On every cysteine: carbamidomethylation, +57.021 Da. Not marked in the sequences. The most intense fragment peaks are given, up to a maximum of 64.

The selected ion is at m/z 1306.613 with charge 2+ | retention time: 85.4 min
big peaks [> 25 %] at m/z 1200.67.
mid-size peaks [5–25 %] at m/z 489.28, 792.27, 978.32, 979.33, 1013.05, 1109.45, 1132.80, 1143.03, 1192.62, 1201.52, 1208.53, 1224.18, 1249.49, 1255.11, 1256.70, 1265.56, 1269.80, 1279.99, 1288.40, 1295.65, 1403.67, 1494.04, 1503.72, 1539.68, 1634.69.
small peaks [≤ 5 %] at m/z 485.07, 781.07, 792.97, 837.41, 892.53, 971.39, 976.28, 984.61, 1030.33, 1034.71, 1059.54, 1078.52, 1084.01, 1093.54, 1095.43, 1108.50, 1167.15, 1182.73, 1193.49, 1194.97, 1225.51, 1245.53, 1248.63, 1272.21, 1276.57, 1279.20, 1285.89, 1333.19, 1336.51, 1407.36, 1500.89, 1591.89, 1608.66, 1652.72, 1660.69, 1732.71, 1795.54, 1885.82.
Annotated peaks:
792.27: y8
978.32: y9
1109.45: y10
1208.53: y11
1295.65: y12
1539.68: y14
1652.72: y15
1078.52: y19^2
1200.67: y21^2
1503.72: b13
979.33: y9 isotope
Candidate: LVPFNPEYLDESVMWTESGDVGK
Estimated confidence: 90%
Other possibilities: none in contention
PTMs: none | Chemical formula: C118H174N26O39S | Theoretical neutral mass: 2611.2152 Da | Intensity explained: 39% | Bonds covered: 9 of 22 | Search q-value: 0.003 | Precursor neutral mass: 2611.211 Da | Order not shown by the fragments: L1-V2, P3-F4, N5-Y8, D10-E11, T16-K23

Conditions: The digest was prepared with trypsin. Fragmentation was carried out by CID. Expect fragment mass errors of up to 0.5 m/z.